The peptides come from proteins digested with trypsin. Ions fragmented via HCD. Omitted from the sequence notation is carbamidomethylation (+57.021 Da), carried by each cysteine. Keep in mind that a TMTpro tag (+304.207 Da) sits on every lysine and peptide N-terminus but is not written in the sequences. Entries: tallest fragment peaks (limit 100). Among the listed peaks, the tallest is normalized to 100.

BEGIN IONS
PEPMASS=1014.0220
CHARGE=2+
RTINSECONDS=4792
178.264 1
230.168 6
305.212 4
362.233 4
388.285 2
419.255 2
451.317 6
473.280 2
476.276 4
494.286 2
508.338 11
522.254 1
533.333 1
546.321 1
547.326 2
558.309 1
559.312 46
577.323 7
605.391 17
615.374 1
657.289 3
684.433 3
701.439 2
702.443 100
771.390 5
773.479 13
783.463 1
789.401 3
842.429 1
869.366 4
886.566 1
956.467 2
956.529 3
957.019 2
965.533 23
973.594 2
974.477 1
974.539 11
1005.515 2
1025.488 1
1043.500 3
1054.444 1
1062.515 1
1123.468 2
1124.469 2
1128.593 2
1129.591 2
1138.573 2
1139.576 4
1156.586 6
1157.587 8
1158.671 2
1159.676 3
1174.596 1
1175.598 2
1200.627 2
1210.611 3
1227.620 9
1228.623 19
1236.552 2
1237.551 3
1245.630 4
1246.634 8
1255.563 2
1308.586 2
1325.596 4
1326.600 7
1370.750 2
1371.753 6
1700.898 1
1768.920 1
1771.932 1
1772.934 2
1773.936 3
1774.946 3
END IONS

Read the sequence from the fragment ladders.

Converting the precursor at m/z 1014.0220 (2+) to neutral mass gives 2026.029 Da.

y ions, from the C-terminus, starting at water plus a proton (19.018):
y1 451.317: +432.299 = K(+304.21)
y2 508.338: +57.021 = G
y3 605.391: +97.053 = P
y4 702.443: +97.052 = P
y5 773.479: +71.036 = A
y6 886.566: +113.087 = L/I
y7 973.594: +87.028 = S
y9 1158.671: +185.077 = perhaps A + N, or G + Q (order unknown)
y11 1370.750: +212.079 = perhaps D + P (order unknown)
Delta (MH+ - last y): 656.29 = a gap, not read here

From a start of one proton (1.007), the b ions read from the N-terminal end:
b1 362.233: +361.226 = G with the terminal +304.21
b2 419.255: +57.022 = G
b3 476.276: +57.021 = G
b4 657.289: +181.013 = T(+79.97)
b6 869.366: +212.077 = perhaps D + P (order unknown)
b8 1054.444: +185.078 = perhaps A + N, or G + Q (order unknown)
b ion 1325.596: +271.152 = a gap, not read here

Result: GGGT[Phospho]<212.077><185.078>SLAPPGK, incomplete where a mass is shown. L = Leu or Ile.

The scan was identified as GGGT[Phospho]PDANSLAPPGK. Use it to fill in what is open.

PD accounts for the 212.077 gap (calc. 212.080).
AN accounts for the 185.078 gap (calc. 185.080).
Whole peptide: calculated 2026.038 Da, measured 2026.029.

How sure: high
Interpreted peaks:
451.317	y1
508.338	y2
605.391	y3
702.443	y4
773.479	y5
886.566	y6
973.594	y7
1158.671	y9
1370.750	y11
362.233	b1
419.255	b2
476.276	b3
657.289	b4
869.366	b6
1054.444	b8
1325.596	b11
684.433	y4-18
559.312	b4-98
771.390	b6-98
842.429	b7-98
956.467	b8-98
1043.500	b9-98
1123.468	b9-18
1156.586	b10-98
1236.552	b10-18
1227.620	b11-98
1005.515	prec-17^2
305.212	tag ion
1124.469	b9-18 13C
1157.587	b10-98 13C
1159.676	y9 13C
1237.551	b10-18 13C
1326.600	b11 13C